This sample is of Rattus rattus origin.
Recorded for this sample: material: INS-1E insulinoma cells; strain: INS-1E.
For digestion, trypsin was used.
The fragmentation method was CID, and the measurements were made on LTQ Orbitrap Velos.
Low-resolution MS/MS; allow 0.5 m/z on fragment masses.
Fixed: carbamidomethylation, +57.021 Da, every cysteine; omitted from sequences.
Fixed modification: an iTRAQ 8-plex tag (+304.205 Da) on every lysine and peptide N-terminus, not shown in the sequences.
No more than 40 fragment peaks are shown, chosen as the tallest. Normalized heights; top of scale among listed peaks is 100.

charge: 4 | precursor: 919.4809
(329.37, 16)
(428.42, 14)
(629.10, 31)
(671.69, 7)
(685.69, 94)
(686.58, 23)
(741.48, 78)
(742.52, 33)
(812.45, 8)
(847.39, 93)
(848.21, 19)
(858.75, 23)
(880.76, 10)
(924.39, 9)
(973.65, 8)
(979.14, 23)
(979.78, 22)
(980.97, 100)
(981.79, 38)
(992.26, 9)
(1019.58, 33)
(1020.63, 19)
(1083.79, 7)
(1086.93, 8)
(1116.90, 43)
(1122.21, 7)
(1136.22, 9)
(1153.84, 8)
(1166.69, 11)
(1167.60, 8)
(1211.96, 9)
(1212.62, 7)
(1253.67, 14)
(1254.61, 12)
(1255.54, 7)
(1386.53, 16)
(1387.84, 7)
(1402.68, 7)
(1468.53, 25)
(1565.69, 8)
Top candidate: LLSPIASNRLPPEPGLPDSYSFDYPTDVGPR
Certainty: 0.90
Next best: none
Modifications: only the fixed ones
Molecular formula: C160[13C]7H256N41[15N]O51
Matched intensity: 70%
Observed mass: 3673.894 Da
Interpreted peaks: y3 = 329.37; y4 = 428.42; b9 2+ = 629.10; b10 2+ = 685.69; y7 = 741.48; y7 iso1 = 742.52; b13 2+ = 847.39; y15 2+ = 858.75; b15 2+ = 924.39; b16 2+ = 980.97; y18 2+ = 992.26; y9 = 1019.58; y9 iso1 = 1020.63; b8-NH3 = 1083.79; b18 2+ or y30 3+ = 1086.93; y21 2+ = 1153.84; y10 = 1166.69; y10 iso1 = 1167.60; b20 2+ = 1211.96; y11 = 1253.67; y11 iso1 = 1254.61; b23 2+ = 1386.53